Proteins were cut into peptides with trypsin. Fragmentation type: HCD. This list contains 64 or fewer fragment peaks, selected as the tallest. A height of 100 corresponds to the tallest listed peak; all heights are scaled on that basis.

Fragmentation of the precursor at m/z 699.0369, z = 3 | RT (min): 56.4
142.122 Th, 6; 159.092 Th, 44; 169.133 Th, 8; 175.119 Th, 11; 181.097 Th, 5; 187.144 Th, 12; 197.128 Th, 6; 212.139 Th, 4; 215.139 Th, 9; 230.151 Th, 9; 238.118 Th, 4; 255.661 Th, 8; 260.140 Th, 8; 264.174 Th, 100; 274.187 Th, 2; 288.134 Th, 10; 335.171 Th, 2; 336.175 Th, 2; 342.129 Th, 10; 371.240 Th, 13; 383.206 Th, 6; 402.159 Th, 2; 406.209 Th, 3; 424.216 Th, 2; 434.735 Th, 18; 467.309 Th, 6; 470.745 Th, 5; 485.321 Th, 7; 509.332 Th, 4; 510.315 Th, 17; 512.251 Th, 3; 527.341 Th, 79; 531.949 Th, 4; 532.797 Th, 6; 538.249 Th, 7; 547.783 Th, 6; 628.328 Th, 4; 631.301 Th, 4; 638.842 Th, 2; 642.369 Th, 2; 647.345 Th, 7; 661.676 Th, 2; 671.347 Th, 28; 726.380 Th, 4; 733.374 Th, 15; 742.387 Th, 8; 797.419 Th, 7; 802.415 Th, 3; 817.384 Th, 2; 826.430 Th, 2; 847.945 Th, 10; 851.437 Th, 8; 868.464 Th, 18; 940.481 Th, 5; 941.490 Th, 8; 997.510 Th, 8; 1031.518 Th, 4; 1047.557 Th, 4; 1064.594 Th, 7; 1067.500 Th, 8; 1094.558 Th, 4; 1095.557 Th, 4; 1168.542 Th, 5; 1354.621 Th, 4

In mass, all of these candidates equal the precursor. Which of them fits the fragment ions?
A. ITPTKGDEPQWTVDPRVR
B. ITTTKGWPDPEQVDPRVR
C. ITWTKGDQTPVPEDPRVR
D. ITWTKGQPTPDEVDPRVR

C = ITWTKGDQTPVPEDPRVR.

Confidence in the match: confident
Peak annotations: 159.09 W immonium; 175.12 y1; 187.14 a2; 197.13 b2-H2O; 212.14 int(TK-H2O); 215.14 b2; 230.15 int(TK); 255.66 y4-NH3^2; 260.14 int(TW-CO); 264.17 y4^2; 274.19 y2; 288.13 int(TW); 342.13 int(PED); 383.21 b3-H2O; 402.16 int(GDQT); 434.74 y7^2; 509.33 y4-H2O; 510.32 y4-NH3; 527.34 y4; 532.80 y9^2; 538.25 int(PVPED); 638.84 y11-NH3^2; 642.37 y5; 647.35 y11^2; 733.37 y13^2; 797.42 y14^2; 802.42 b7; 847.95 y15^2; 851.44 y7-NH3; 868.46 y7; 1031.52 b9; 1047.56 y9-NH3; 1064.59 y9